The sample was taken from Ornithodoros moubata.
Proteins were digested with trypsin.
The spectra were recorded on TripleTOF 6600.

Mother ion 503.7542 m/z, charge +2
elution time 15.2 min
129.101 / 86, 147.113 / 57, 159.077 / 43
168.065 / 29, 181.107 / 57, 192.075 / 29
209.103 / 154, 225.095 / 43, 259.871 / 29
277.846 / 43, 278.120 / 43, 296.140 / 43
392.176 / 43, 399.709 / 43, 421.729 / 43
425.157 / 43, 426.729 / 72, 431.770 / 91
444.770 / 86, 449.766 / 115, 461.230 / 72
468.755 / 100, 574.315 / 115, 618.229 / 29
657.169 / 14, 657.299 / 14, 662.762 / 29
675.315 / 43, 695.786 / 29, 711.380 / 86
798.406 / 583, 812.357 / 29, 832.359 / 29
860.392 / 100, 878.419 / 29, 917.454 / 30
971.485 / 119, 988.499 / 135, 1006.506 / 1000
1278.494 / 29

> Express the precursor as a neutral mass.
That works out to 1005.494 Da: (m/z − 1.00728) × 2.

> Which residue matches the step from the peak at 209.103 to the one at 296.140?
The distance between the peaks is 87.037, which fits the residue mass of serine (S), 87.032.

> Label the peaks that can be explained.
mz,ion
129.101,y1-H2O
147.113,y1
181.107,a2
209.103,b2
278.120,b3-H2O
296.140,b3
399.709,y8 2+
461.230,y5
574.315,y6
657.299,b6-H2O
675.315,b6
711.380,y7
798.406,y8
860.392,b9
917.454,y9-H2O
1006.506,parent

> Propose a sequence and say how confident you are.
AHSHIEGGAK (prob. 99%)

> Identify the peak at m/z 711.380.
Ion: y7. m/z: 711.380. Corresponds to the last 7 residues (HIEGGAK), charge 1+.

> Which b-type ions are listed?
b2, b3, b6 and b9.